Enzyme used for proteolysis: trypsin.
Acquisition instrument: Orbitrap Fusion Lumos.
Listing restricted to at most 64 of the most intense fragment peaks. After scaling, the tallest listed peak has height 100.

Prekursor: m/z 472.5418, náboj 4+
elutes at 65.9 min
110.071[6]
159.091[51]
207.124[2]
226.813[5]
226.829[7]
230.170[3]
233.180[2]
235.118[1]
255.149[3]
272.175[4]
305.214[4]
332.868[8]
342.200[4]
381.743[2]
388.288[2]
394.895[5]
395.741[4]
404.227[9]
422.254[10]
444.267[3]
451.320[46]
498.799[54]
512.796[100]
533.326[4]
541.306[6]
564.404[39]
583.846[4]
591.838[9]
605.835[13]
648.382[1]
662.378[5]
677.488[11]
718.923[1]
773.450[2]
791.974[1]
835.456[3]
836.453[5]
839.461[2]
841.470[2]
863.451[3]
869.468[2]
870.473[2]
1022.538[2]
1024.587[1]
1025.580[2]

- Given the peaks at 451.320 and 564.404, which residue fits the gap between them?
  The distance between the peaks is 113.084, which fits the residue mass of leucine or isoleucine (L/I), 113.084.

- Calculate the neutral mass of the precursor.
  1886.138 Da, obtained as 4 × (m/z − 1.00728).

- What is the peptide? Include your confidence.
  * [TMTpro]-IDRTPHWLIK[TMTpro], probability 99%

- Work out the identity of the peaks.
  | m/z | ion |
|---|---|
| 110.071 | immonium H |
| 159.091 | immonium W |
| 207.124 | int. PH-CO |
| 235.118 | int. PH |
| 305.214 | intact tag |
| 342.200 | b6^3 |
| 395.741 | b4^2 |
| 404.227 | b7^3 |
| 444.267 | b5^2 |
| 451.320 | y1 |
| 512.796 | b6^2 |
| 533.326 | b2 |
| 564.404 | y2 |
| 605.835 | b7^2 |
| 662.378 | b8^2 |
| 677.488 | y3 |
| 718.923 | b9^2 |
| 773.450 | b4-NH3 |
| 1024.587 | b6 |

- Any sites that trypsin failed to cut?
  Yes; the enzyme missed 1, after R3.

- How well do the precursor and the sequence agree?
  The mass error is -0.3 ppm, as the calculated m/z is 472.5420.